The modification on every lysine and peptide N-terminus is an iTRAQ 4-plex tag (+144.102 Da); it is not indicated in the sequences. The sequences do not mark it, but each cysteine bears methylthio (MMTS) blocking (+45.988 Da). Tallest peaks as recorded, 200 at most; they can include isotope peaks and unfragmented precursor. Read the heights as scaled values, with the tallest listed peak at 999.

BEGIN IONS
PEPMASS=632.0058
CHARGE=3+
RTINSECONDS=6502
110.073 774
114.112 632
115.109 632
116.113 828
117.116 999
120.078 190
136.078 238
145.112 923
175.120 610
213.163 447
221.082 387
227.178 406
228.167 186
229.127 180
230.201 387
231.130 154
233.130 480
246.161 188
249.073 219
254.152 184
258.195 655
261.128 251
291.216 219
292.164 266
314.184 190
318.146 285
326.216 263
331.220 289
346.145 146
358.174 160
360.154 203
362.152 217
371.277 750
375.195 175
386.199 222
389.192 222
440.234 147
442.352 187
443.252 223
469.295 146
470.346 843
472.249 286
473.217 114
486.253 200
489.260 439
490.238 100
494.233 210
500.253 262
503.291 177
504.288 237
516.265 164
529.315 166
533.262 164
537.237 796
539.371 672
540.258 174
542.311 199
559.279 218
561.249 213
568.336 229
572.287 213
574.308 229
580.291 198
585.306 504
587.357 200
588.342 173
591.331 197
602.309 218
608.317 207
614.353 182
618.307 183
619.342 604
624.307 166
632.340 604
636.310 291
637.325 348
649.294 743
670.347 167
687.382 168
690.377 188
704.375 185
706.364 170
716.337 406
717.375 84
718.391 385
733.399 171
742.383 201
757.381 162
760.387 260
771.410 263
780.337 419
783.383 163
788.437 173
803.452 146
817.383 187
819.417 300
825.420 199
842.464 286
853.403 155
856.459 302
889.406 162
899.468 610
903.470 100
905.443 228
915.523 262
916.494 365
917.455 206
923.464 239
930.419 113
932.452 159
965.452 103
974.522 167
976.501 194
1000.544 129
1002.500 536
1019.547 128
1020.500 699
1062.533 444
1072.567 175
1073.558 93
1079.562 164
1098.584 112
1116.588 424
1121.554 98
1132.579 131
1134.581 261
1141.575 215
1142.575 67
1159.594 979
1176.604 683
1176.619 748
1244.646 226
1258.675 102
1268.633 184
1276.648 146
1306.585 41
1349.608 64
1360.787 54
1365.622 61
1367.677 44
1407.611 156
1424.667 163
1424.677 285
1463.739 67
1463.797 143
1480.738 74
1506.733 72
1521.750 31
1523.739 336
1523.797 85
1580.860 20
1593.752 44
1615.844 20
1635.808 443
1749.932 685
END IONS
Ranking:
* IIVCVPYGATQVERR | 0.99
Modified residues: only the fixed ones; Calculated mass: 1893.0086 Da; Precursor error: -6.9 ppm; Bond coverage: 11 of 14; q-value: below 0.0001; From protein: Cell shape-determining protein MreB (mreB, A0A2W1KDQ0); Observed mass: 1892.996 Da
Peak identities: reporter ion 117.116; y10-NH3+ 1159.594; b3+ 470.346; reporter ion 116.113; b2+ 371.277; y10+ 1176.619; b1+ 258.195; reporter ion 114.112; reporter ion 115.109; y1+ 175.120; y8-NH3+ 899.468; b4+ 619.342; y9-NH3+ 1062.533; a1+ 230.201; y8+ 916.494; y13+ 1523.739; y2+ 331.220; y12+ 1424.677; PYG internal 318.146; y6-NH3+ 771.410; imm. Y 136.078; y4-NH3+ 542.311; y10-NH3++ 580.291; a3+ 442.352; y6+ 788.437; y5+ 687.382; y9+ 1079.562; GATQ internal 358.174; y13-NH3+ 1506.733

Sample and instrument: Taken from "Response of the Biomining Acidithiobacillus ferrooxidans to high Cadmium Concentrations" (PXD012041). Source organism: Acidithiobacillus ferrooxidans ATCC 53993. Experimental condition: strain: ATCC 53993; material: cells; itraq mix: control (114), adapted to 100 mM CdSO4 (115), 60 min shock in 75 mM CdSO4 (116). Proteins were subjected to digestion with trypsin. Acquisition was done on TripleTOF 5600.